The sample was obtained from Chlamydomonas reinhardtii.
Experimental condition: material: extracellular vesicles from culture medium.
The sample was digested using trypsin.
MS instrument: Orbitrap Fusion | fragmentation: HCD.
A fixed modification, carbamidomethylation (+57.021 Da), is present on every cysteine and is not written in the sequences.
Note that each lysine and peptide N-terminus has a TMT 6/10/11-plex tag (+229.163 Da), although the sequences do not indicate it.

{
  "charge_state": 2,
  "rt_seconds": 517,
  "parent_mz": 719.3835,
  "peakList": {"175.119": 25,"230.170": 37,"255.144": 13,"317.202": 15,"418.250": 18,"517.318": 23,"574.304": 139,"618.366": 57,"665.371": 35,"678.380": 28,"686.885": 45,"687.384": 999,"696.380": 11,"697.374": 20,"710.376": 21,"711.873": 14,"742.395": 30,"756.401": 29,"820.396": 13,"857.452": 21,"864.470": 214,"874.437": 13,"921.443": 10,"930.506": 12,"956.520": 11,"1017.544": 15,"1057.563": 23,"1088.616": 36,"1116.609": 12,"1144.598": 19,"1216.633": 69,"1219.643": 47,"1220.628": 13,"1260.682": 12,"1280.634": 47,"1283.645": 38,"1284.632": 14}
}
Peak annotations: prec-CH4SO++ (687.38), b4 (618.37), intact tag (230.17), a9 (1088.62), y7-CH4SO (756.40), y1 (175.12), y10-CH4SO (1057.56), b3 (517.32), prec-H2O++ (710.38), y8-CH4SO (857.45), b2 (418.25), b1 (317.20), b8 (1017.54), y7 (820.40), b9 (1116.61), b7 (930.51), y9-CH4SO (956.52), y8 (921.44)
Putative peptide: STVTPSQSVM(+15.99)R (confidence 0.90)
Theoretical neutral mass: 1436.7496 Da
Intensity explained: 63%
Backbone bonds with an ion: 8 of 10
Measured neutral mass: 1436.752 Da
Order not shown by the fragments: P5-Q7